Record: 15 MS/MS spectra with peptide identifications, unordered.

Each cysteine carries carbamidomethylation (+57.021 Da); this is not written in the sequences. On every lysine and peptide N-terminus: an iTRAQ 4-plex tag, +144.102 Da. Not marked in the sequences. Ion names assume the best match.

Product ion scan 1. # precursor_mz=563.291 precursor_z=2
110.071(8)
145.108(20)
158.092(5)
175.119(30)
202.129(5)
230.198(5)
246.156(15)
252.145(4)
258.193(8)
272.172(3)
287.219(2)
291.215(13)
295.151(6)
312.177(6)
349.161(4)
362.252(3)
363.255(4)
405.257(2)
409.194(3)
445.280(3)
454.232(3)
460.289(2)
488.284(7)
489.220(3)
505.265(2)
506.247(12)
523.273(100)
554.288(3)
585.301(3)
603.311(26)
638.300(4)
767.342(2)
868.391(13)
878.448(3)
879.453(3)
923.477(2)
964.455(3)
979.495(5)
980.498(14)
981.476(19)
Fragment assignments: y4 (523.27); y1 (175.12); b4 (603.31); cleaved tag (145.11); y7 (868.39); y4-NH3 (506.25); b1 (258.19); imm. H (110.07); b3 (488.28); y2-NH3 (295.15); y2 (312.18); a1 (230.20); y1-NH3 (158.09); int. PNH (349.16); y5 (638.30); y3-NH3 (409.19); b4-H2O (585.30); parent-H2O++ (554.29); y4-H2O (505.27); a3 (460.29); y6 (767.34)
First choice: LTEDPNHR, 99%

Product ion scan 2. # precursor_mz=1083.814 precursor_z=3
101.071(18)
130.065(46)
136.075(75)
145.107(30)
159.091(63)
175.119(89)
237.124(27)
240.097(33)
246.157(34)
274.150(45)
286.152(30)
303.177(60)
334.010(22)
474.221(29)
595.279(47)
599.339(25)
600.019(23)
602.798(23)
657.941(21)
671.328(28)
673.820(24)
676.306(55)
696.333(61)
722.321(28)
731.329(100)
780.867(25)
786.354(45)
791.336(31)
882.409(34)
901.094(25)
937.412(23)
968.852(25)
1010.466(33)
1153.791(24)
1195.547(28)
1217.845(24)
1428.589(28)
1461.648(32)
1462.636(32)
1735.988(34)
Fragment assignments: b10++ (731.33); y1 (175.12); imm. Y (136.08); imm. W (159.09); y5 (696.33); y2 (303.18); b4 (676.31); y4 (595.28); b1 (274.15); y6 (882.41); a1 (246.16); y7 (1010.47); b10 (1461.65); b5 (791.34); y2-NH3 (286.15); b6++ (474.22); b10-H2O++ (722.32); y9 (1195.55); b11++ (780.87); b9++ (673.82); b14-H2O++ (937.41); imm. Q (101.07)
First choice: ETWDDRWVNDVEDSYGQQWTYEQR, 99%

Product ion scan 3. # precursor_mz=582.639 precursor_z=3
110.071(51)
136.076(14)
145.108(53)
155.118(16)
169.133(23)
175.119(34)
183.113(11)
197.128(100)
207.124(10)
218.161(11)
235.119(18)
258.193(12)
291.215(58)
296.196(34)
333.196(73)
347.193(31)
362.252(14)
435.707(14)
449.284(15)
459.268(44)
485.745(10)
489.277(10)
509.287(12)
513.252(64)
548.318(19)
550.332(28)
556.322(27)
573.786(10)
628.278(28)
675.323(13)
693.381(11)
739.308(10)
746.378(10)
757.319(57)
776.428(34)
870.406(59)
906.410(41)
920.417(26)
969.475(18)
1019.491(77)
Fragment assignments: y1 (291.22); cleaved tag (145.11); imm. H (110.07); b3 (459.27); y6 (776.43); b5++ (347.19); y4 (550.33); b4 (556.32); y3 (449.28); imm. Y (136.08); y2 (362.25); b1 (258.19); b5 (693.38); b7++ (485.75)
First choice: LSNPHYNPETSAK, 99%

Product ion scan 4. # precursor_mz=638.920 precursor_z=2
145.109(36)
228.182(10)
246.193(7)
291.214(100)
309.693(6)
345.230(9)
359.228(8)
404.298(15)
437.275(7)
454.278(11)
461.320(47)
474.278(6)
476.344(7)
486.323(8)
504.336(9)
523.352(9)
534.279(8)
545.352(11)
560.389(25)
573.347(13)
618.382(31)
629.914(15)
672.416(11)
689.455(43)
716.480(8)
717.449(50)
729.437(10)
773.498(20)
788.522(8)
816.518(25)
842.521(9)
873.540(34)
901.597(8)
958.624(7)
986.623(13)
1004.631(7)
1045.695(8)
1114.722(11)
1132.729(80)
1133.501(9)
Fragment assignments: y1 (291.21); b5 (717.45); y3 (461.32); a5 (689.46); cleaved tag (145.11); b7 (873.54); b4 (618.38); b6 (816.52); y4 (560.39); y7 (773.50); parent-H2O++ (629.91); y2 (404.30); b8 (986.62); b2 (504.34); y8++ (523.35); y6 (716.48); y8 (1045.70); b2-H2O (486.32); a6 (788.52); b5++ (359.23); b7++ (437.28); a8 (958.62); a2 (476.34); b4++ (309.69)
First choice: SKGGVVGIK, 99%

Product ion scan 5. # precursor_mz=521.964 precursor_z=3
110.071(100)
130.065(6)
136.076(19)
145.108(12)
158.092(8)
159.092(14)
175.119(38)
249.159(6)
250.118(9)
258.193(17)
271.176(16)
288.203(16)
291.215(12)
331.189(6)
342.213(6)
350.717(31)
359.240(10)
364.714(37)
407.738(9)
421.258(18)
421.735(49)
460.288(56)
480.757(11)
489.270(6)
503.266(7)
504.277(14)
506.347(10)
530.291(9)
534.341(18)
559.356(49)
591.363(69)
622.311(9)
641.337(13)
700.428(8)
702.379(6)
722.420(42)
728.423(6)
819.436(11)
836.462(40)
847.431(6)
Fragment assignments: imm. H (110.07); b4 (591.36); y4 (460.29); b6++ (421.74); y5 (559.36); y6 (722.42); y7 (836.46); y1 (175.12); b5++ (364.71); imm. Y (136.08); b3 (534.34); b2 (421.26); b1 (258.19); y2 (288.20); y2-NH3 (271.18); cleaved tag (145.11); y7-NH3 (819.44); a3 (506.35); y3 (359.24); a5 (700.43); y1-NH3 (158.09); b7++ (503.27); y3-NH3 (342.21); b5 (728.42)
First choice: LYLGHNYVTAIR, 99%

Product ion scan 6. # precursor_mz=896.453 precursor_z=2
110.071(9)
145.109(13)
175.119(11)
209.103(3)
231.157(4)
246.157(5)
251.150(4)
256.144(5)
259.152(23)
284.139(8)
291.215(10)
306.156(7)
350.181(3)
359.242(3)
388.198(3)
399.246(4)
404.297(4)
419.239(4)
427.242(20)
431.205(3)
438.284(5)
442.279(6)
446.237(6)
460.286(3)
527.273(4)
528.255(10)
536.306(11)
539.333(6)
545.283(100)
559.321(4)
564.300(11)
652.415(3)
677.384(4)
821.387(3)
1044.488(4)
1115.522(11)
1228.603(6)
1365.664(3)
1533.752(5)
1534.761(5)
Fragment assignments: y4 (545.28); b1 (259.15); b3 (427.24); cleaved tag (145.11); y1 (175.12); y9 (1115.52); a4 (536.31); b4 (564.30); y4-NH3 (528.26); imm. H (110.07); int. PW (284.14); int. PAH (306.16); y10 (1228.60); y13 isotope (1534.76); int. PW-CO (256.14); y13 (1533.75); int. HL (251.15); y4-H2O (527.27); int. PAHL (419.24); a1 (231.16); b5 (677.38); a3 (399.25); y8 (1044.49); y11 (1365.66); int. AH (209.10); y3-NH3 (431.21)
First choice: NPAHLAQQQDPWSR, 99%

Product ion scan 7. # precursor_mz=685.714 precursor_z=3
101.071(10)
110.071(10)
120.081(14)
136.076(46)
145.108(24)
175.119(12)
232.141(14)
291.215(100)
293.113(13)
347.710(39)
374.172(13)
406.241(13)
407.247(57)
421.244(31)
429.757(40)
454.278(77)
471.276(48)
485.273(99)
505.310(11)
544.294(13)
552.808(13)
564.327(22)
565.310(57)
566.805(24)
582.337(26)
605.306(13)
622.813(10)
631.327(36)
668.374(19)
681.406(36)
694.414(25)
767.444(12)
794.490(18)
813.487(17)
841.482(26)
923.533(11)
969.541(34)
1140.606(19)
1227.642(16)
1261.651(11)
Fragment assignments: y1 (291.22); b5++ (485.27); y2 (454.28); y3-NH3 (565.31); imm. Y (136.08); b3++ (347.71); b7++ (631.33); y4 (681.41); b5 (969.54); b4++ (421.24); y3 (582.34); b4 (841.48); b3 (694.41); b6++ (566.81); cleaved tag (145.11); y3-H2O (564.33); y5 (794.49); a4 (813.49); imm. F (120.08); int. YE (293.11); y6 (923.53); b7 (1261.65); b7-NH3++ (622.81); imm. Q (101.07)
First choice: KYNFQYELVQYK, 99%

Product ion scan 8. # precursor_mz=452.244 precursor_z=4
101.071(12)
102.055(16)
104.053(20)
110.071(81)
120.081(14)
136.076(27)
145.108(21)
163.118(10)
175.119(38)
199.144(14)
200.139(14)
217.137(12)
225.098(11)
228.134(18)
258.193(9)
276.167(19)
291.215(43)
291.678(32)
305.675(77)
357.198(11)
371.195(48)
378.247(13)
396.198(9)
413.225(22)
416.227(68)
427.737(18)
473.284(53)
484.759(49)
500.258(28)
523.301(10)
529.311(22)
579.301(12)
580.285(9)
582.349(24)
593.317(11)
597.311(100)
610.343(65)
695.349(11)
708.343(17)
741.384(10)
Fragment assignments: y5 (597.31); imm. H (110.07); b4++ (305.68); b4 (610.34); b3 (473.28); b7++ (484.76); b5++ (371.20); y1 (175.12); y4 (500.26); a4 (582.35); y3 (413.23); cleaved tag (145.11); imm. M (104.05); y2 (276.17); int. IN (228.13); b6++ (427.74); y6-NH3 (708.34); int. IN-CO (200.14); y5-H2O (579.30); imm. Q (101.07); int. SH (225.10); b4-NH3 (593.32); b5 (741.38); y5-NH3 (580.29); b1 (258.19); y3-NH3 (396.20)
First choice: LTNHMINLQPSHTR, 99%

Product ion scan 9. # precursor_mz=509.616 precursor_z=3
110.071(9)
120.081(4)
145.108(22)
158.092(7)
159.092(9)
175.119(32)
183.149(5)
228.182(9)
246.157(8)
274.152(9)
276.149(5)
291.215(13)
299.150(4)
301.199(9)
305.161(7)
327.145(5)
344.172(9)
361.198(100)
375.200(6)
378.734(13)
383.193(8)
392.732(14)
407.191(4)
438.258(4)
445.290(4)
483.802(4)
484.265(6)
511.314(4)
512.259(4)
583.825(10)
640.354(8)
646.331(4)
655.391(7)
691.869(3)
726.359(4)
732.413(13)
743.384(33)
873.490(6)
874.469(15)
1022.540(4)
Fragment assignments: y2 (361.20); y6 (743.38); y1 (175.12); cleaved tag (145.11); b4++ (392.73); b8++ (583.83); imm. W (159.09); y2-NH3 (344.17); b1 (274.15); imm. H (110.07); int. PLGD (383.19); a1 (246.16); y1-NH3 (158.09); a3 (484.27); b2 (375.20); y5 (646.33); b3 (512.26); y6-NH3 (726.36); int. THK (511.31)
First choice: ETHKPLGDWR, 99%

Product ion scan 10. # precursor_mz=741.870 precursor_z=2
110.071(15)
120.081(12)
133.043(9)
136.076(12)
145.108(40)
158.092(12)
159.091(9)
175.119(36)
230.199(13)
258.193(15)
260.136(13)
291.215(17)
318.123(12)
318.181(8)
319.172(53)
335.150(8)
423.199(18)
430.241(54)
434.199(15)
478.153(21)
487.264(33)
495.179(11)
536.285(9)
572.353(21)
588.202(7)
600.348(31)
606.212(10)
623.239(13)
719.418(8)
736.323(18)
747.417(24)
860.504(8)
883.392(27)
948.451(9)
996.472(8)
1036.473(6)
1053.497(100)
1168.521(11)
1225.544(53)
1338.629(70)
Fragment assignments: y8 (1053.50); b3 (430.24); y10 (1225.54); cleaved tag (145.11); y1 (175.12); b4 (487.26); b5 (600.35); y6 (883.39); b6 (747.42); y3-NH3 (478.15); a5 (572.35); y5 (736.32); b1 (258.19); y4 (623.24); a1 (230.20); y2-NH3 (318.12); y1-NH3 (158.09); imm. F (120.08); y3 (495.18); y9 (1168.52); y4-NH3 (606.21); imm. C(cam) (133.04); a6 (719.42); y2 (335.15); b7 (860.50); int. GLF (318.18); y7 (996.47); y8-NH3 (1036.47)
First choice: LGDGLFLQCCR, 99%

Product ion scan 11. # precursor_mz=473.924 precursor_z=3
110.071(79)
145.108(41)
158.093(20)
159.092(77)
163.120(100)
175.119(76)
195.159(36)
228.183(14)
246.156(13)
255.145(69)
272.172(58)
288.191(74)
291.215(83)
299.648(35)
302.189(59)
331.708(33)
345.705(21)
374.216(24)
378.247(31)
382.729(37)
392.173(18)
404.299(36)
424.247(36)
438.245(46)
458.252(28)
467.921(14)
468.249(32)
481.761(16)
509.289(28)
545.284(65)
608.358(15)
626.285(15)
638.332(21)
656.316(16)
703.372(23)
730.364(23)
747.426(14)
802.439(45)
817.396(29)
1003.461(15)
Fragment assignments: imm. W (159.09); y1 (175.12); y2-NH3 (255.15); y4 (545.28); b3++ (302.19); y2 (272.17); b6++ (438.25); cleaved tag (145.11); parent-NH3+++ (468.25); y7 (817.40); y3 (458.25); b5++ (374.22); y6 (730.36); b4++ (345.71); y1-NH3 (158.09); y5-NH3 (656.32); b7++ (481.76); y9 (1003.46); parent-H2O+++ (467.92); b5 (747.43)
First choice: KGESGQSWPR, 99%

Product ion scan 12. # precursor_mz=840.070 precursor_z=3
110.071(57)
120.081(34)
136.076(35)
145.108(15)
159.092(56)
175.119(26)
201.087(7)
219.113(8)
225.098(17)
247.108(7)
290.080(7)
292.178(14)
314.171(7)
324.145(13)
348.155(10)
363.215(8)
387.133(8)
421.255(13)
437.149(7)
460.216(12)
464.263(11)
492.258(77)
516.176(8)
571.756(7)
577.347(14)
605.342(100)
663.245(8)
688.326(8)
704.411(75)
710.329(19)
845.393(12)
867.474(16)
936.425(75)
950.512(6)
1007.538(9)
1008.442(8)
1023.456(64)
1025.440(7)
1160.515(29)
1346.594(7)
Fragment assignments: b4 (605.34); b3 (492.26); y7 (936.43); b5 (704.41); y8 (1023.46); imm. H (110.07); imm. W (159.09); imm. Y (136.08); imm. F (120.08); y9 (1160.52); y1 (175.12); y5 (710.33); int. HS (225.10); b6 (867.47); cleaved tag (145.11); b1 (292.18); a4 (577.35); int. WH (324.15); y3 (421.26); a3 (464.26); b8-H2O (1007.54); b2 (363.22); int. PECE (516.18); int. PECEF (663.25); int. PEC (387.13); y9-H2O++ (571.76); int. CEF (437.15); int. AEL (314.17); y10 (1346.59); int. EC (290.08); int. AE (201.09); b7-H2O (950.51)
First choice: FAELVYTGFWHSPECEFVR, 99%

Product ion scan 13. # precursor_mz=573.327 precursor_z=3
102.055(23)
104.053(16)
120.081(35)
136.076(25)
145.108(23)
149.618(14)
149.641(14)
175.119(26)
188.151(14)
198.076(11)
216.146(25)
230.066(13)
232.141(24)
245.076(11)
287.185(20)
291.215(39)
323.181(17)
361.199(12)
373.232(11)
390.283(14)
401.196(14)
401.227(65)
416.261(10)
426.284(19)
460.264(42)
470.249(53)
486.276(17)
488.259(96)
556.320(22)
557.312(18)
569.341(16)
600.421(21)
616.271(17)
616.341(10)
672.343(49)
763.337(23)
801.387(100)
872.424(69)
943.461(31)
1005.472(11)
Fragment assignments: y1 (291.22); imm. F (120.08); a1 (232.14); cleaved tag (145.11); imm. E (102.06); b6 (763.34); y4 (600.42); b5 (616.27); y2 (390.28); b8 (1005.47)
First choice: DSPGDFLELPIVK, 99%

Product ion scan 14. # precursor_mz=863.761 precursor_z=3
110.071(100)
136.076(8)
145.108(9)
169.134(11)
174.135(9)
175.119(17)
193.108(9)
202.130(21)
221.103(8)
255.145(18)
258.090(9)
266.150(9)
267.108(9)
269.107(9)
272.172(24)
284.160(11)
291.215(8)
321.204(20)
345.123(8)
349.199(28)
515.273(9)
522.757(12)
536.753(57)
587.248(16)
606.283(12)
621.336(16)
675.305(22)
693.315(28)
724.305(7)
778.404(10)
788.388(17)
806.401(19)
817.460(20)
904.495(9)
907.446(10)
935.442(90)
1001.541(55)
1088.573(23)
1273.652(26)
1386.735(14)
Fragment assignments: imm. H (110.07); b7 (935.44); b8++ (536.75); y9 (1001.54); b2 (349.20); b5 (693.32); y12 (1273.65); y2 (272.17); y10 (1088.57); b5-H2O (675.31); b1 (202.13); y7 (817.46); a2 (321.20); b6 (806.40); y2-NH3 (255.15); y1 (175.12); b6-H2O (788.39); int. PCSLE (587.25); y5 (621.34); y13 (1386.74); b4 (606.28); int. SPV (284.16); a6 (778.40); a7 (907.45); cleaved tag (145.11); a1 (174.14); int. HM (269.11); int. PC (258.09); int. EH (267.11); int. SPV-H2O (266.15); y8 (904.50); imm. Y (136.08); int. PCS (345.12); int. PCSLEH (724.31)
First choice: GFPCSLEHMLGQSPSPVSYVPR, 99%

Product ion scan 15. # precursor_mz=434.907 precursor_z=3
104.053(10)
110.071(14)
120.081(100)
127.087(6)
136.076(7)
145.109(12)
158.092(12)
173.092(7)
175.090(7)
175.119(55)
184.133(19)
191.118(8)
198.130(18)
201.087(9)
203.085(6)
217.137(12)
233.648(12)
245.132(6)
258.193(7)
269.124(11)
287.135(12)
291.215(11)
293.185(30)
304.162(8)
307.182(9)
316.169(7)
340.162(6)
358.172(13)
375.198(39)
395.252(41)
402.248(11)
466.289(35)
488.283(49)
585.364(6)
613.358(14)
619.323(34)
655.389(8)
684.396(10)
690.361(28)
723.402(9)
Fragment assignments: imm. F (120.08); y1 (175.12); y4 (488.28); b2 (395.25); y3 (375.20); b3 (466.29); y5 (619.32); y6 (690.36); b2++ (198.13); imm. H (110.07); b4 (613.36); y3-NH3 (358.17); y1-NH3 (158.09); b3++ (233.65); y2-NH3 (287.14); int. ML-CO (217.14); cleaved tag (145.11); b5 (684.40); imm. M (104.05); b4++ (307.18); int. AE (201.09); y2 (304.16); int. AML (316.17); b1 (258.19); int. AM-CO (175.09); int. AE-CO (173.09); int. AM (203.09); int. ML (245.13); a4 (585.36)
First choice: IHAFAMLAER, 99%

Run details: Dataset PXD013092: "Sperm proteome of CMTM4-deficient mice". Source species: Mus musculus. The proteins underwent trypsin digestion. Instrument used: Q Exactive.